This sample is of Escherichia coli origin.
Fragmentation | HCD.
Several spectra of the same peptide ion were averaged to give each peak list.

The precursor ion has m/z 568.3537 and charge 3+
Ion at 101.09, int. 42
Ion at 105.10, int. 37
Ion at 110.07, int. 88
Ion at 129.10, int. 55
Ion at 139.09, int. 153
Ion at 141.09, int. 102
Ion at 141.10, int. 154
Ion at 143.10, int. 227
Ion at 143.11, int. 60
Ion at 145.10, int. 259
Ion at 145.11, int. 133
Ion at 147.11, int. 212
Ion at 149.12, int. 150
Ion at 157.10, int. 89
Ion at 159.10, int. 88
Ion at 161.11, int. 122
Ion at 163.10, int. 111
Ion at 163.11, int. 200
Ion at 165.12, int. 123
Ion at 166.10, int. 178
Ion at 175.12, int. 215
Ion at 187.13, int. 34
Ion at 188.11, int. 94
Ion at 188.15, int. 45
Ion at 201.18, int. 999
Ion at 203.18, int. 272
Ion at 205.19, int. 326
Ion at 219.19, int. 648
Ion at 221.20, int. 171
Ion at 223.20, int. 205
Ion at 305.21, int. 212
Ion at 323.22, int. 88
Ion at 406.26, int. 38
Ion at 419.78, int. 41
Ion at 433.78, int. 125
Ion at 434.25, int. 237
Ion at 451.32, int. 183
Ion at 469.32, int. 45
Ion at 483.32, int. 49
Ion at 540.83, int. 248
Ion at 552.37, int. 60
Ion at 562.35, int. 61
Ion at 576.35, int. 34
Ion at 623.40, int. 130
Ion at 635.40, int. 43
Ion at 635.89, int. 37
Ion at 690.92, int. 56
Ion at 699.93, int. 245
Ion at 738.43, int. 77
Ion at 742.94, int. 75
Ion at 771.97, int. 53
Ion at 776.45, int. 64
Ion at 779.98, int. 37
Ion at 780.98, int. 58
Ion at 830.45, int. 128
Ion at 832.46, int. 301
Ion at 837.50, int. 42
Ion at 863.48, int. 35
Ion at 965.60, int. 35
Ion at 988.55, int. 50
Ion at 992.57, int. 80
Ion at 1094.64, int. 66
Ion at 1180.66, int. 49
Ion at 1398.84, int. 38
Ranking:
  (itraq8)-EK(itraq8)VDATK(itraq8) | 0.99
Formula: C54[13C]21H131N18[15N]3O22
Bond coverage: 6 of 6
Protein match: Large ribosomal subunit protein uL1 (rplA, P0A7L0)
Position in protein: 13-19
Organism: Escherichia coli
Stretches of unproven order: none
Annotation:
Ion at 101.09, int. 42 = ?
Ion at 105.10, int. 37 = ?
Ion at 110.07, int. 88 = ?
Ion at 129.10, int. 55 = ?
Ion at 139.09, int. 153 = ?
Ion at 141.09, int. 102 = ?
Ion at 141.10, int. 154 = ?
Ion at 143.10, int. 227 = ?
Ion at 143.11, int. 60 = ?
Ion at 145.10, int. 259 = ?
Ion at 145.11, int. 133 = ?
Ion at 147.11, int. 212 = ?
Ion at 149.12, int. 150 = ?
Ion at 157.10, int. 89 = ?
Ion at 159.10, int. 88 = ?
Ion at 161.11, int. 122 = ?
Ion at 163.10, int. 111 = ?
Ion at 163.11, int. 200 = ?
Ion at 165.12, int. 123 = ?
Ion at 166.10, int. 178 = ?
Ion at 175.12, int. 215 = ?
Ion at 187.13, int. 34 = ?
Ion at 188.11, int. 94 = ?
Ion at 188.15, int. 45 = ?
Ion at 201.18, int. 999 = ?
Ion at 203.18, int. 272 = ?
Ion at 205.19, int. 326 = ?
Ion at 219.19, int. 648 = ?
Ion at 221.20, int. 171 = ?
Ion at 223.20, int. 205 = ?
Ion at 305.21, int. 212 = whole tag
Ion at 323.22, int. 88 = ?
Ion at 406.26, int. 38 = a1
Ion at 419.78, int. 41 = ?
Ion at 433.78, int. 125 = b2++
Ion at 434.25, int. 237 = b1
Ion at 451.32, int. 183 = y1
Ion at 469.32, int. 45 = ?
Ion at 483.32, int. 49 = b3++
Ion at 540.83, int. 248 = b4++
Ion at 552.37, int. 60 = y2
Ion at 562.35, int. 61 = p-H2O+++
Ion at 576.35, int. 34 = b5++
Ion at 623.40, int. 130 = y3
Ion at 635.40, int. 43 = y6++
Ion at 635.89, int. 37 = ?
Ion at 690.92, int. 56 = ?
Ion at 699.93, int. 245 = ?
Ion at 738.43, int. 77 = y4
Ion at 742.94, int. 75 = ?
Ion at 771.97, int. 53 = ?
Ion at 776.45, int. 64 = ?
Ion at 779.98, int. 37 = ?
Ion at 780.98, int. 58 = ?
Ion at 830.45, int. 128 = ?
Ion at 832.46, int. 301 = ?
Ion at 837.50, int. 42 = y5
Ion at 863.48, int. 35 = ?
Ion at 965.60, int. 35 = ?
Ion at 988.55, int. 50 = ?
Ion at 992.57, int. 80 = ?
Ion at 1094.64, int. 66 = ?
Ion at 1180.66, int. 49 = ?
Ion at 1398.84, int. 38 = ?